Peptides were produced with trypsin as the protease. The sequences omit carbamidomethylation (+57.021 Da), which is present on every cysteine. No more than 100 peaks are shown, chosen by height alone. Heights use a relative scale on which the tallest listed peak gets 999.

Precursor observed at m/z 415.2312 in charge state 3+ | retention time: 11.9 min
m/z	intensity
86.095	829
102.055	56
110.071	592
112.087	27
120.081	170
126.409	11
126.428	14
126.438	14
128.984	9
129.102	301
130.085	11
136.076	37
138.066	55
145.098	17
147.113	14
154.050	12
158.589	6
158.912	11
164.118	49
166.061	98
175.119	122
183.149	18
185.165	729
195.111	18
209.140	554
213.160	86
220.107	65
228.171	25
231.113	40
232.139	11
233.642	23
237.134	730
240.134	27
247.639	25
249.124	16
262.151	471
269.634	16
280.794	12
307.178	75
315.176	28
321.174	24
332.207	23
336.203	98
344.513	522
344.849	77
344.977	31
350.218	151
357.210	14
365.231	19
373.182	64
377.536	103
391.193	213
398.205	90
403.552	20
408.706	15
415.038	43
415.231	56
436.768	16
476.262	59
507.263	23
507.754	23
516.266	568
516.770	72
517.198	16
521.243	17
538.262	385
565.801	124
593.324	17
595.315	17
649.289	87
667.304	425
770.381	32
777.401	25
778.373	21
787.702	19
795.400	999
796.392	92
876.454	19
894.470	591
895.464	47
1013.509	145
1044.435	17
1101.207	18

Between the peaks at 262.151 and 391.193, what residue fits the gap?
The spacing of 129.042 matches glutamate (E), whose residue mass is 129.043.

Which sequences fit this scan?
  LVHVKEFESR | confident

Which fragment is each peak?
795.400 is y6, 86.095 is immonium L/I, 237.134 is int VH, 185.165 is a2, 110.071 is immonium H, 894.470 is y7, 516.266 is y8++, 209.140 is int VH-CO, 344.513 is y8+++, 262.151 is y2, 667.304 is y5, 538.262 is y4, 391.193 is y3, 120.081 is immonium F, 350.218 is b3, 1013.509 is y8-H2O, 565.801 is y9++, 175.119 is y1, 377.536 is y9+++, 336.203 is int VHV, 398.205 is y6++, 649.289 is y5-H2O, 213.160 is b2, 344.849 is y8+++ 13C, 516.770 is y8++ 13C, 373.182 is y3-H2O, 415.231 is prec+++, 102.055 is immonium E, 112.087 is immonium R-NH3, 228.171 is int VK, 507.754 is y8-NH3++, 332.207 is b3-H2O, 507.263 is y8-H2O++, 778.373 is y6-NH3, 365.231 is int HVK, 876.454 is y7-H2O, 269.634 is y4++, 357.210 is int VKE